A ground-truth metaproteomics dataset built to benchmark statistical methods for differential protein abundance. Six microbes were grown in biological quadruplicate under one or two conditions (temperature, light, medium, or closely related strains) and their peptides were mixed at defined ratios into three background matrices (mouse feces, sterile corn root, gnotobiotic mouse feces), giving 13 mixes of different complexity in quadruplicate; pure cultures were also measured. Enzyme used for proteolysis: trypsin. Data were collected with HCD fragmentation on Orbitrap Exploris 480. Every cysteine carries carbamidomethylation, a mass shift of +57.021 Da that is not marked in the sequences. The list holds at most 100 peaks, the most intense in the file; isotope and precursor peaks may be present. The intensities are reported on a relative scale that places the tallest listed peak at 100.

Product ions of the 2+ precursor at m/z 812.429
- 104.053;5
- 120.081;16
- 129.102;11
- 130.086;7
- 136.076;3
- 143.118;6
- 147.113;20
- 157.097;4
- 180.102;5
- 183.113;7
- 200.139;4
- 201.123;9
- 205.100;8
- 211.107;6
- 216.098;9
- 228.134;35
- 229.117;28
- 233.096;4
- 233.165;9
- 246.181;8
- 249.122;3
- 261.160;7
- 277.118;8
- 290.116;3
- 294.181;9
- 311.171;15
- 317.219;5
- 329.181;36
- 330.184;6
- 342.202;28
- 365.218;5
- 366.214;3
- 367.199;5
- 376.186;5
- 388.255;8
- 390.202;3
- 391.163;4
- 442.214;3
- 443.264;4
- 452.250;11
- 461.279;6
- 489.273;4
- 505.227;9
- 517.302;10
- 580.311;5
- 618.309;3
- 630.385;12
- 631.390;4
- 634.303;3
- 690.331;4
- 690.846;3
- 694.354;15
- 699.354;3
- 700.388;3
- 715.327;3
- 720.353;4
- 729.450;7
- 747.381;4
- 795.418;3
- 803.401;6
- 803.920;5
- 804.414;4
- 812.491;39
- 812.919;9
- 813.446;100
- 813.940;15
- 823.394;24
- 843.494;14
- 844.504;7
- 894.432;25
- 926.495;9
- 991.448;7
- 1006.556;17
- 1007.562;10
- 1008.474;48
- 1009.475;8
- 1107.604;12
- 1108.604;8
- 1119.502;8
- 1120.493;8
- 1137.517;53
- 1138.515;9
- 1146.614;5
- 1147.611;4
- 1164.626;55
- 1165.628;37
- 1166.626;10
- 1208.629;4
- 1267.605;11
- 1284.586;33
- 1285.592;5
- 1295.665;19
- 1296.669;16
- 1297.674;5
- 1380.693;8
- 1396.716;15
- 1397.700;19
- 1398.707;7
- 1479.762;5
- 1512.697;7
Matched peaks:
147.113	y1+
246.181	y2+
317.219	y3+
388.255	y4+
517.302	y5+
630.385	y6+
729.450	y7+
843.494	y8+
1006.556	y9+
1107.604	y10+
1164.626	y11+
1295.665	y12+
1396.716	y13+
228.134	b2+
329.181	b3+
129.102	y1-H2O+
130.086	y1-NH3+
1146.614	y11-H2O+
211.107	b2-NH3+
311.171	b3-H2O+
442.214	b4-H2O+
200.139	a2+
290.116	internal TMG
391.163	internal TMGT
104.053	imm. M
136.076	imm. Y
330.184	b3+ isotope
631.390	y6+ isotope
844.504	y8+ isotope
1007.562	y9+ isotope
1108.604	y10+ isotope
1147.611	y11-H2O+ isotope
1165.628	y11+ isotope
1166.626	y11+ 2nd isotope
1296.669	y12+ isotope
1297.674	y12+ 2nd isotope
Match: INTMGTYNVIEAAVK (prob. 90%)
Modifications: none; Monoisotopic mass: 1622.8338 Da; Explained intensity: 38%; Cleavages seen: 13 of 14; Observed mass: 1622.843 Da
Looks chimeric with: IDLFENAENQSAFK (2+, m/z 813.39): b2+ 229.117, y2+ 294.181, b3+ 342.202, y3+ 365.218, y4+ 452.250, b4+ 489.273, y5+ 580.311, b5+ 618.309, y6+ 694.354, y7+ 823.394, y8+ 894.432, y9+ 1008.474, y10+ 1137.517, y11+ 1284.586, y13+ 1512.697